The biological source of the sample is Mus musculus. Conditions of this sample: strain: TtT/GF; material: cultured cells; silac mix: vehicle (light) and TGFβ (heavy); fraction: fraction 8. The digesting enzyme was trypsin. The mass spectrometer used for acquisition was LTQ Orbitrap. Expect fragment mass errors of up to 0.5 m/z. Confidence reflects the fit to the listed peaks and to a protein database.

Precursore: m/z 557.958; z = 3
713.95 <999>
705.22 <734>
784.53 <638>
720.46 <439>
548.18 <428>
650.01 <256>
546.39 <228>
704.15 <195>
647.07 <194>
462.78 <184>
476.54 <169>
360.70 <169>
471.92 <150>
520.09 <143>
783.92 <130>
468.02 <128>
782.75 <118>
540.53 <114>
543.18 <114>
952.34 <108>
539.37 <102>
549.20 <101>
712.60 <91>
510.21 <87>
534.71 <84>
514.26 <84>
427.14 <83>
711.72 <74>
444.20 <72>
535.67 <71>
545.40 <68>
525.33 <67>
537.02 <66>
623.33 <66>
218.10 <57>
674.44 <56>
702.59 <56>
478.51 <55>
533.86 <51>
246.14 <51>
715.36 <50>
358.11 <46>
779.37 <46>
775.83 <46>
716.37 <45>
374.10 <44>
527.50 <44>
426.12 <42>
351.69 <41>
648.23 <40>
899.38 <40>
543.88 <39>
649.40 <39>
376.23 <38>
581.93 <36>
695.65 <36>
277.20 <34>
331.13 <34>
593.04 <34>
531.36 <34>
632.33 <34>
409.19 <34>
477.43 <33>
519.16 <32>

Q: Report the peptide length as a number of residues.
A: Its length is 14 residues.

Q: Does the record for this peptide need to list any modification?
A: Yes. Mods: a heavy SILAC label on R14.

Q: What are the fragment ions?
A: y(3) +LDR[+6.0201] (409.19), y(4) +T (510.21), y(5) +L (623.33), y(6) +P (720.46), y(6)++ (360.70), y(9)++ +EHV (543.18), y(11)++ +NV (650.01), y(12)++ +Q (713.95), y(13)++ +M (779.37), y(13)+++ (520.09), b(2) +NM (246.14), b(3) +Q (374.10), b(7)++ (427.14), b(8) +V (952.34), b(9)++ +P (525.33), b(10)++ +L (581.93), b(11)++ +T (632.33), a(2) (218.10), b(8)++ or y(12)+++ (476.54)

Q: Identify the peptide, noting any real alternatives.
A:
  NMQNVEHVPLTLDR[+6.0201] [99%]

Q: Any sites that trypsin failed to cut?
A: None were missed.

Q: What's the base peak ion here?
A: The ion at m/z 713.95 is y(12)++, corresponding to the last 12 residues (QNVEHVPLTLDR), charge 2+.

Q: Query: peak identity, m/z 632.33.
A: The peak at m/z 632.33 is assigned to b(11)++, which represents the first 11 residues (NMQNVEHVPLT), charge 2+.